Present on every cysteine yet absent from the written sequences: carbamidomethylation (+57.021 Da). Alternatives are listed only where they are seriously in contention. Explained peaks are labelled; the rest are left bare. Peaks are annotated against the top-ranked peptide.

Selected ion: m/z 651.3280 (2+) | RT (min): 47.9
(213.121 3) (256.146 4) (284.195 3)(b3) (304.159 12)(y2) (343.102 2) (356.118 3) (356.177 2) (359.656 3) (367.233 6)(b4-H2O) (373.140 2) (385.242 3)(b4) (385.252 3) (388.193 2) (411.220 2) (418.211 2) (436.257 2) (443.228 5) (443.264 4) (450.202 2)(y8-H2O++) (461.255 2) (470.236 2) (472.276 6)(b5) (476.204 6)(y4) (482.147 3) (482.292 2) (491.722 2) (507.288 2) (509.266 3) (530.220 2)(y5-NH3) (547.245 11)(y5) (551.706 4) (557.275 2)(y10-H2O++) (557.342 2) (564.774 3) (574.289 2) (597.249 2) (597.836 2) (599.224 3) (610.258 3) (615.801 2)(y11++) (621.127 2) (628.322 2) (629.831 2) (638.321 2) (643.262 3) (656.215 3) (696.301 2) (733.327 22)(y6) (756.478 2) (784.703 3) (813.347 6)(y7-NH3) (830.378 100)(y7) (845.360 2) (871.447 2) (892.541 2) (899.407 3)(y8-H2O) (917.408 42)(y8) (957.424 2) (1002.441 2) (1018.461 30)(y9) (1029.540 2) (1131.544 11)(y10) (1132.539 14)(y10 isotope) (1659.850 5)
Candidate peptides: {"AVLTSPWAGDER": "almost certain"}
Chemical formula: C57H88N16O19; Monoisotopic mass: 1300.6412 Da; Error: +0.2 ppm; Cleavages seen: 9 of 11; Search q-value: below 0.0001

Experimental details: The digest was prepared with trypsin. The peptides were measured on timsTOF Pro.